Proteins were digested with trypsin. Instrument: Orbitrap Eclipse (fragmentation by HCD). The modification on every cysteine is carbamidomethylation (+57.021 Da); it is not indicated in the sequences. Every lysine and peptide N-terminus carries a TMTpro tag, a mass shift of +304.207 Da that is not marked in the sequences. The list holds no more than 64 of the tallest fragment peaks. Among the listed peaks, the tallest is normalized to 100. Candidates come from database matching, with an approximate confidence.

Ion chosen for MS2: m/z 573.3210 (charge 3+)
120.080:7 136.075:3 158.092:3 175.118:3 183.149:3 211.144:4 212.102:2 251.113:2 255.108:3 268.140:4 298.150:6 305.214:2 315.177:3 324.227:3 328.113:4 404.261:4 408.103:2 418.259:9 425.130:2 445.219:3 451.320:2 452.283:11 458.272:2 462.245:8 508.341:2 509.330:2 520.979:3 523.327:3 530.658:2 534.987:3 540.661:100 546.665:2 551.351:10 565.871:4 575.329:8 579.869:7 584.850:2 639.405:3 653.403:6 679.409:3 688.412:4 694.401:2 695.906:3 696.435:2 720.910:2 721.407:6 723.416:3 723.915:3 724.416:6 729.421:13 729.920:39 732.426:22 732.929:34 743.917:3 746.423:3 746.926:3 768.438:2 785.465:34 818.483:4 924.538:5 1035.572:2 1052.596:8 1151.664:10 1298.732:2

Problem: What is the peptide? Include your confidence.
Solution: FVQRPLLFAS(+79.97)R, 99%

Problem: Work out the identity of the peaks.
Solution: F immonium (120.080), y1-NH3 (158.092), y1 (175.118), internal PL-CO (183.149), internal PL (211.144), intact tag (305.214), y3-H3PO4 (315.177), internal PLL (324.227), b4²⁺ (418.259), b1 (452.283), b5-NH3²⁺ (458.272), y4-H3PO4 (462.245), b6²⁺ (523.327), prec-H3PO4³⁺ (540.661), b2 (551.351), y5-H3PO4 (575.329), b7²⁺ (579.869), y10-H3PO4²⁺ (584.850), b8²⁺ (653.403), b3 (679.409), y6-H3PO4 (688.412), y7-H3PO4 (785.465), b4-NH3 (818.483)

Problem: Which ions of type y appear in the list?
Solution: y1.

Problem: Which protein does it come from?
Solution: G-protein coupled receptor 39 (GPR39, O43194), residues 387 to 397.